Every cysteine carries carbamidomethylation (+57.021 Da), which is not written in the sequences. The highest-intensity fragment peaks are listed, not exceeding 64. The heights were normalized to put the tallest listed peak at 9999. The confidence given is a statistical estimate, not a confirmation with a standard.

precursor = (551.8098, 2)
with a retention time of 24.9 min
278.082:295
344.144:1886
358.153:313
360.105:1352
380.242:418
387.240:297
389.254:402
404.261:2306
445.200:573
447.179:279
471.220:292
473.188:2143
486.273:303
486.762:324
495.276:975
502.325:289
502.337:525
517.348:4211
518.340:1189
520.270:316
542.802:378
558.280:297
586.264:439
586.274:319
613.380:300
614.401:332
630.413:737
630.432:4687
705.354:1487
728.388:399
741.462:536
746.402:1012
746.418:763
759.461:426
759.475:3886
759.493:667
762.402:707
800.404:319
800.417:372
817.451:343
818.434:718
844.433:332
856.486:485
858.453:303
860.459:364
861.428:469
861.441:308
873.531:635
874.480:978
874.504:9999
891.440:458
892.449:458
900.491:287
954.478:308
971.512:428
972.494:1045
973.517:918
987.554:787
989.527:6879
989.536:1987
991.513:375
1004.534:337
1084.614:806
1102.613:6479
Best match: IDN(deam)Q(deam)IITRK
Estimated confidence: high
Could also be: n/a
PTMs: deamidation on N3 and deamidation on Q4
Formula: C47H83N13O17
Calculated mass: 1101.6030 Da
Precursor error: +1.9 ppm
Cleavages seen: 7 of 8
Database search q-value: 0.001
Measured neutral mass: 1101.605 Da
Ion assignments:
344.144 → b3
360.105 → internal-DN(deam)Q(deam)
380.242 → y6++
387.240 → y3-NH3
404.261 → y3
473.188 → b4
486.762 → y8-NH3++
517.348 → y4
542.802 → parent-H2O++
558.280 → a5
586.274 → b5
630.432 → y5
741.462 → y6-H2O
759.475 → y6
800.404 → b7
856.486 → y7-H2O
874.504 → y7
971.512 → y8-H2O
972.494 → y8-NH3
989.527 → y8
1102.613 → parent

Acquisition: The sample was obtained from Chryseobacterium nematophagum. Sample details: material: culture supernatant (secreted proteins); genotype: wild type; time: overnight culture; extract: TCA precipitation. Proteins were cut into peptides with trypsin. Instrument used: timsTOF HT.